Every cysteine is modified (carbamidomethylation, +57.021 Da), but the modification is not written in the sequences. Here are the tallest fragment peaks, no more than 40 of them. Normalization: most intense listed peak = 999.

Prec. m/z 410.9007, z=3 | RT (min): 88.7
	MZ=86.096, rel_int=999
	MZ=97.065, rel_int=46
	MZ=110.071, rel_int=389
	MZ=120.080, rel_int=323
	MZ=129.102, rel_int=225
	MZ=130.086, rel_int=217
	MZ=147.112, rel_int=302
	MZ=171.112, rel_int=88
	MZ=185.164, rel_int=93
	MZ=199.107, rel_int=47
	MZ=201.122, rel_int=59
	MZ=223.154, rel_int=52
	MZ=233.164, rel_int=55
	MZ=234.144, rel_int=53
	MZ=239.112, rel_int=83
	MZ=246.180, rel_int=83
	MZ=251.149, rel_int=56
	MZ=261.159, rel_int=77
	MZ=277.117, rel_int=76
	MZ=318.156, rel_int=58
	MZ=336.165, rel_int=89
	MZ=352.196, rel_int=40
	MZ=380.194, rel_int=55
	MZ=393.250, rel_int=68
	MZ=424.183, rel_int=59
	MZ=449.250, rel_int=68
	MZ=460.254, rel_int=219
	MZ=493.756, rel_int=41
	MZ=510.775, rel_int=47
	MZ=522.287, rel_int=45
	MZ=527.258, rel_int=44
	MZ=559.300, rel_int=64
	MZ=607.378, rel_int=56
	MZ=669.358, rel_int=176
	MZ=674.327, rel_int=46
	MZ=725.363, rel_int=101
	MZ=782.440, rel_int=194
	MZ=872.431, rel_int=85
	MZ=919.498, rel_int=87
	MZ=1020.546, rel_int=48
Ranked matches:
1. IPTHLFEFVK (confidence 99%)
Mods: none; Calculated mass: 1229.6808 Da; Order not shown by the fragments: none
Peak labels:
86.096,imm L/I
110.071,imm H
120.080,imm F
129.102,y1-H2O
130.086,y1-NH3
147.112,y1
171.112,int. PT-CO
199.107,int. PT
223.154,int. HL-CO
233.164,int. LF-CO
239.112,int. TH
246.180,y2
251.149,int. HL
261.159,int. LF
277.117,int. FE
318.156,int. PTH-H2O
336.165,int. PTH
352.196,int. THL
393.250,y3
424.183,int. FEF
449.250,b4
460.254,y7++
510.775,y8++
522.287,y4
527.258,int. HLFE
559.300,y9++
669.358,y5
725.363,int. PTHLFE
782.440,y6
919.498,y7
1020.546,y8

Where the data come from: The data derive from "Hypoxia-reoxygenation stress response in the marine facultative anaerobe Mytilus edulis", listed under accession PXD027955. The origin of the sample is Mytilus edulis. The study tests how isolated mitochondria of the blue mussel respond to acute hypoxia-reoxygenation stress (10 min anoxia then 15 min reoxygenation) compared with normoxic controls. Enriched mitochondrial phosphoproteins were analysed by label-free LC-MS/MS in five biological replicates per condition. Conditions of this sample: material: digestive gland mitochondria; extract: phosphoprotein enrichment; treatment: normoxic control. The digesting enzyme was trypsin. Spectra were acquired on Q Exactive.